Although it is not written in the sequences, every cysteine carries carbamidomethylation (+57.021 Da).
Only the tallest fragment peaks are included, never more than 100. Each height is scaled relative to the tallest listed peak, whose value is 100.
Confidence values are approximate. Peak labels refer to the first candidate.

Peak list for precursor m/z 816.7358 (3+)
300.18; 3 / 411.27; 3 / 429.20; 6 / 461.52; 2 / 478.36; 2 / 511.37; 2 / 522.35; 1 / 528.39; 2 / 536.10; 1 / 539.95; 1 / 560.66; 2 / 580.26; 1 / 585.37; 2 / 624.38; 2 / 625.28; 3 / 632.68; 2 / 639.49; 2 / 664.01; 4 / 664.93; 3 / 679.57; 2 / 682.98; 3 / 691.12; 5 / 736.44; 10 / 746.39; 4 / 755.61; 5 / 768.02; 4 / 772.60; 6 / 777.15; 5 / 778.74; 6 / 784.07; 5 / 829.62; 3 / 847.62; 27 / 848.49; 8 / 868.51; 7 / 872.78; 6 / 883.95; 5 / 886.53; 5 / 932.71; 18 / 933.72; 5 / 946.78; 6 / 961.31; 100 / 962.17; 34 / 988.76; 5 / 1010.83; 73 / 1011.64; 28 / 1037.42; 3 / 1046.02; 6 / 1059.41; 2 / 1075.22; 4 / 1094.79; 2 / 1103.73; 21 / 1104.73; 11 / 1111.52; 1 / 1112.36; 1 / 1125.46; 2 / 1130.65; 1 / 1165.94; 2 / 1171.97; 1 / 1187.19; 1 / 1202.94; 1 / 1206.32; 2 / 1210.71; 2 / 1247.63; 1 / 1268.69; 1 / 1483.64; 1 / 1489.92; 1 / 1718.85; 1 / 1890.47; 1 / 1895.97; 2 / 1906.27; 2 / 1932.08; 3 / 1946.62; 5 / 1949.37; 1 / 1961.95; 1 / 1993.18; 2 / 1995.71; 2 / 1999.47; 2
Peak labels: 639.49: y5; 664.01: y11²⁺; 847.62: y15²⁺; 932.71: y17²⁺ +GI; 961.31: y18²⁺ +G; 1010.83: y19²⁺ +V; 1103.73: y20²⁺ +W; 736.44: y20³⁺; 429.20: b3 +(+42.01)-SLW; 585.37: b5 +VG; 755.61: b7 +GI; 411.27: b3-H2O; 624.38: b6-H2O
Candidates, best first:
1) (+42.01)-SLWVGGIGPNVSKDDLEEEFSK (confidence 35%)
2) something else (confidence 65%)

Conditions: The biological material was derived from Arabidopsis thaliana. The proteins were cleaved with trypsin. Mass spectrometer used: LTQ Orbitrap Velos. Fragment m/z values are accurate only to about 0.5.